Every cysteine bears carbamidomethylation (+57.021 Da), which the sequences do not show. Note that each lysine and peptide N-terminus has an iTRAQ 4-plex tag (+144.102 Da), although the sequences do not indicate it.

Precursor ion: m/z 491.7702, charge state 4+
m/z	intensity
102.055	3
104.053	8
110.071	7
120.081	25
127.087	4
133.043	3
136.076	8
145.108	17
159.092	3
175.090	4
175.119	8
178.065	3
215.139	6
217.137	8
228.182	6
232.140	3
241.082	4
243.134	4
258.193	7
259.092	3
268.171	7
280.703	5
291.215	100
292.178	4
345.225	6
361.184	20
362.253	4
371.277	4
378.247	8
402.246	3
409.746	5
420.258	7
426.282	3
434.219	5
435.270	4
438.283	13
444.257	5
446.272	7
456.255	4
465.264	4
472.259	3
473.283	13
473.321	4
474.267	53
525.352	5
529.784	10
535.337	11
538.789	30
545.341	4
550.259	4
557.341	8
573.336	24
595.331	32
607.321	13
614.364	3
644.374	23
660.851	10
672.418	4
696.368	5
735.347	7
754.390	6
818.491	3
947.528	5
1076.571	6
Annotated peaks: 291.215 = y1 +K | 280.703 = y3++ +LR | 345.225 = y4++ +E | 818.491 = y5 +E | 409.746 = y5++ | 947.528 = y6 +E | 1076.571 = y7 +E | 538.789 = y7++ | 595.331 = y8++ +L | 660.851 = y9++ +M | 696.368 = y10++ +A | 232.140 = b1 +S | 361.184 = b2 +E | 474.267 = b3 +L | 573.336 = b4 +V | 644.374 = b5 +A | 672.418 = y4-NH3 | 465.264 = y6-H2O++ | 529.784 = y7-H2O++ | 456.255 = b3-H2O | 446.272 = a3 | 545.341 = a4 | 215.139 = EL-CO internal | 241.082 = EE-H2O internal | 243.134 = EL internal | 259.092 = EE internal | 102.055 = immonium E | 104.053 = immonium M | 145.108 = whole tag
Leading candidate: SELVAMLEEEELRK
Conf.: high, 99%
PTMs: only the fixed ones
Matched intensity: 64%
Cleavages seen: 12 of 13
Measured neutral mass: 1963.052 Da
Order taken from the database: L12-R13

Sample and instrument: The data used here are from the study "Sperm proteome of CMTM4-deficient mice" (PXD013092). Sample species: Mus musculus. Experimental condition: material: sperm; itraq mix: Cmtm4 knockout and wild type. Enzymatic digestion was performed using trypsin. Run on Q Exactive.